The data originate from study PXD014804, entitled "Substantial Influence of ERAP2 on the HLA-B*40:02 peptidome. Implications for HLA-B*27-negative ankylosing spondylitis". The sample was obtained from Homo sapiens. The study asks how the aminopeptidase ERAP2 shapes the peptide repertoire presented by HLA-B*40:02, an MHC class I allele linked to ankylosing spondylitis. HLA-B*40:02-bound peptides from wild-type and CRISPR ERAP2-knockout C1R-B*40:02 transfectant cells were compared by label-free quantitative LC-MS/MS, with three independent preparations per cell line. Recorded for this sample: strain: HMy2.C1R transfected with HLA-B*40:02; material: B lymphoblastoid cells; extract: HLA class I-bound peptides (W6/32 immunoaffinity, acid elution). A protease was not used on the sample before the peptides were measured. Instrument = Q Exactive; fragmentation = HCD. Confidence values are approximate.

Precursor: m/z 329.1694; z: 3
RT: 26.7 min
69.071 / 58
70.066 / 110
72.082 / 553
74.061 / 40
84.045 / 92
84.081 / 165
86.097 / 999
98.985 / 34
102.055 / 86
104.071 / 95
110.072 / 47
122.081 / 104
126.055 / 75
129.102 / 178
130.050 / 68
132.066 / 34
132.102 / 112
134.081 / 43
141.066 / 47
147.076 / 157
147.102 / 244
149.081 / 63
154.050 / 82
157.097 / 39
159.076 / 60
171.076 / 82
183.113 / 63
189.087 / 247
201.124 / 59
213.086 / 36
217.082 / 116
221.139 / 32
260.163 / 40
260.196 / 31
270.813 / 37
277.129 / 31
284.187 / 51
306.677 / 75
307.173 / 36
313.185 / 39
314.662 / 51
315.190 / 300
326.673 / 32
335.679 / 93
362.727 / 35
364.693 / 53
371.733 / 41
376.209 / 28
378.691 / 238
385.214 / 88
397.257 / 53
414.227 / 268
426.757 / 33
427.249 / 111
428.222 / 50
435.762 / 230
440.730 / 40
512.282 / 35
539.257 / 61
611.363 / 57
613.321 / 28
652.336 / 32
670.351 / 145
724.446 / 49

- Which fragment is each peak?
  132.10 is y(1) +L; 260.20 is y(2) +K; 397.26 is y(3) +H; 512.28 is y(4) +D; 670.35 is y(6) +GT; 335.68 is y(6)++; 385.21 is y(7)++ +V; 217.08 is b(2) +SE; 652.34 is y(6)-H2O; 326.67 is y(6)-H2O++; 376.21 is y(7)-H2O++; 440.73 is y(8)-H2O++; 189.09 is a(2); 129.10 is internal VG-CO; 141.07 is internal GT-H2O; 157.10 is internal VG; 159.08 is internal GT; 72.08 is immonium V; 74.06 is immonium T; 84.05 is immonium E-H2O; 84.08 is immonium K-NH3; 86.10 is immonium L/I; 102.06 is immonium E; 110.07 is immonium H

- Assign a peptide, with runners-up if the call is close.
  1. SEVGTDHKL | 99%